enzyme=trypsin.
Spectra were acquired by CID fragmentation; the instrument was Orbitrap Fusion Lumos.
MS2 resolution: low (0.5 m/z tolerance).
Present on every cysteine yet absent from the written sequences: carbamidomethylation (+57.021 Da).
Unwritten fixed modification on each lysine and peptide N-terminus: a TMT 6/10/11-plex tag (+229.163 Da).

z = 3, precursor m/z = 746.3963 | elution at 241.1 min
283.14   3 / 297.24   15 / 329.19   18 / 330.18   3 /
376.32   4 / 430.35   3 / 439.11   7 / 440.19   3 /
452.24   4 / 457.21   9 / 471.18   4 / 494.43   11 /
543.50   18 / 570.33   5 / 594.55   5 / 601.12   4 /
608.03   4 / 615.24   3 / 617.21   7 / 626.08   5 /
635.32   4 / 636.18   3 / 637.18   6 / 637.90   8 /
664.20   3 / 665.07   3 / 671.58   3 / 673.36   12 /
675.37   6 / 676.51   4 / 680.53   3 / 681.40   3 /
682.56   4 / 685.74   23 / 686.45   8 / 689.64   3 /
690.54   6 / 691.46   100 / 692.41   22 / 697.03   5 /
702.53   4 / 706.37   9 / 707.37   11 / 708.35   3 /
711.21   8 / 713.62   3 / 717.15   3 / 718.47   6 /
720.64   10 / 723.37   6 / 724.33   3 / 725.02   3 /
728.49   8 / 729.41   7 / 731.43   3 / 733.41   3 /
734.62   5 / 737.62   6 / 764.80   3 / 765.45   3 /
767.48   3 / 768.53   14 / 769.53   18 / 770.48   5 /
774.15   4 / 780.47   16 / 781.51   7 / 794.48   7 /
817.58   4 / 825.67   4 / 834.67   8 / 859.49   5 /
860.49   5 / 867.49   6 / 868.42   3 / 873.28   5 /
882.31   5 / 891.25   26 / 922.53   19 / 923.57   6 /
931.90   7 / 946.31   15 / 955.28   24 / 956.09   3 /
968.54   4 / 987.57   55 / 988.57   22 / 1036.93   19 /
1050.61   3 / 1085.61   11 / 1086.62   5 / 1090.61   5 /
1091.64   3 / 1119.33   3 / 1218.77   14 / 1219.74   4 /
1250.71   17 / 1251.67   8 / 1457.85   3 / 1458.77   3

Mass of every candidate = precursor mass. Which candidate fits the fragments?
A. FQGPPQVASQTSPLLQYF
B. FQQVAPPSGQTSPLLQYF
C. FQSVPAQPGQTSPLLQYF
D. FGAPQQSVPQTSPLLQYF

FQSVPAQPGQTSPLLQYF, listed as C.

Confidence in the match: 99%
Peak annotations:
y2	329.19
y3	457.21
b7 2+	494.43
y4	570.33
b4-H2O	673.36
b11 2+	685.74
b4	691.46
b4 isotope	692.41
b12-H2O 2+	720.64
y6	780.47
y6 isotope	781.51
b14 2+	834.67
b6	859.49
y7	867.49
y7 isotope	868.42
b15 2+	891.25
b16-H2O 2+	946.31
b16 2+	955.28
y8	968.54
b7	987.57
b7 isotope	988.57
b17 2+	1036.93
y11	1250.71
b12	1457.85
b12 isotope	1458.77